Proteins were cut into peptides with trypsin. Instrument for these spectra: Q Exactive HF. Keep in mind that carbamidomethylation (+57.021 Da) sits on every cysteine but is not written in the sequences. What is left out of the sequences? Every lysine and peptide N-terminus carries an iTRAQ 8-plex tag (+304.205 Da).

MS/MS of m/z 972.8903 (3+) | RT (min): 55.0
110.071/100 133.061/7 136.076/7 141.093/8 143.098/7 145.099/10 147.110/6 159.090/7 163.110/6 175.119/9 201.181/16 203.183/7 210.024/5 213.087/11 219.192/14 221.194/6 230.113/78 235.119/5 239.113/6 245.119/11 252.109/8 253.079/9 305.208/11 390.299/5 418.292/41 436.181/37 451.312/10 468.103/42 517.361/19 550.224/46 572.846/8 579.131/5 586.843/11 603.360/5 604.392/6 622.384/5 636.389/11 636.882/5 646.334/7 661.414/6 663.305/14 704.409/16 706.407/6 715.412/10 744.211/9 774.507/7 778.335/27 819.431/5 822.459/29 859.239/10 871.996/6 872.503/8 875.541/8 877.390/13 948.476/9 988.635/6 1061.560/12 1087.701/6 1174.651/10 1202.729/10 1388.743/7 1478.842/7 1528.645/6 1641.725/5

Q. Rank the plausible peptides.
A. KAGGSYVTGVDVLIEDTPAIFR
Assignment confidence: strong, 90%

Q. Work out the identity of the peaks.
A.
* 175.119 = y1+
* 603.360 = y5+
* 704.409 = y6+
* 819.431 = y7+
* 948.476 = y8+
* 1061.560 = y9+
* 1174.651 = y10+
* 1388.743 = y12+
* 586.843 = b6++
* 636.389 = b7++
* 715.412 = b9++
* 822.459 = b11++
* 871.996 = b12++
* 706.407 = b9-H2O++
* 136.076 = imm(Y)
* 872.503 = b12++ iso1